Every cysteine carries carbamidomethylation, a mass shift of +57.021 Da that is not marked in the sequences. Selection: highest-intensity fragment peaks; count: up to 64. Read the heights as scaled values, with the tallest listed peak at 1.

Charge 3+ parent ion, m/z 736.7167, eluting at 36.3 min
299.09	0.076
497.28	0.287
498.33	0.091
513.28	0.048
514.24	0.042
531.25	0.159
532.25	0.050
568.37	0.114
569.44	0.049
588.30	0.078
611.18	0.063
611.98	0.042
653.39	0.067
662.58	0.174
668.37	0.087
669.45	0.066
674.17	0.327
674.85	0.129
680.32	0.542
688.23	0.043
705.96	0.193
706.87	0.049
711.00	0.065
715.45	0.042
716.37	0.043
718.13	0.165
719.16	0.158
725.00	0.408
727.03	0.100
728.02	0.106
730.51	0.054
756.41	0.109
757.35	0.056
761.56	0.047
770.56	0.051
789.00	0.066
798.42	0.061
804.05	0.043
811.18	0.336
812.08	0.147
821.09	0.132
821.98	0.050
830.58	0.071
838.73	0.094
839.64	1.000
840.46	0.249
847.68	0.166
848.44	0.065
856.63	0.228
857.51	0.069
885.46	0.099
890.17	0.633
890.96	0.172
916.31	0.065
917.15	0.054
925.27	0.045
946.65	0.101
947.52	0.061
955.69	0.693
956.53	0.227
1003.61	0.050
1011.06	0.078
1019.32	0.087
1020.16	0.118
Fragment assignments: y5 = 497.28, y6 +A = 568.37, y8 +ST = 756.41, y14(2+) = 705.96, y16(2+) +PI = 811.18, y17(2+) +G = 839.64, y18(2+) +T = 890.17, y19(2+) +M = 955.69, y20(2+) +Q = 1019.32, y20(3+) = 680.32, b3 +GLQ = 299.09, b5 +MT = 531.25, b6 +G = 588.30, b8 +PI = 798.42, b14(2+) = 727.03, b16(2+) +ST = 821.09, b17(2+) +A = 856.63, y19-H2O(2+) = 946.65, b5-H2O = 513.28, b7-NH3 = 668.37, b17-H2O(2+) = 847.68, y13(2+) or b13(2+) = 662.58, b14-H2O(2+) or y21(3+) = 718.13, y9 or b9 = 885.46, y5 iso1 = 498.33, b5 iso1 = 532.25, y6 iso1 = 569.44, y8 iso1 = 757.35
Likeliest peptide: GLQMTGPISTHSLESTAPPVGK
Posterior probability: 99%
Modified residues: none; Precursor error: +1.2 ppm; Matched intensity: 63%; Bonds covered: 9 of 21; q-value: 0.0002; Residues the ladder does not order: G1-L2, P7-I8, S9-E14, S15-T16, P18-K22

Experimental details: Synthetic tryptic peptides representing human proteins were made in pools of about 1,000 peptides and measured by LC-MS/MS. Runs differ by peptide pool and by fragmentation method (HCD, CID, ETD, EThCD), to build a spectral library for deep-learning spectrum prediction. Conditions of this sample: run type: standard; material: synthetic tryptic peptide pool. Tandem mass spectra were obtained on Orbitrap Fusion ETD by means of CID fragmentation. Fragment tolerance: 0.5 m/z. Origin: chemical peptide synthesis.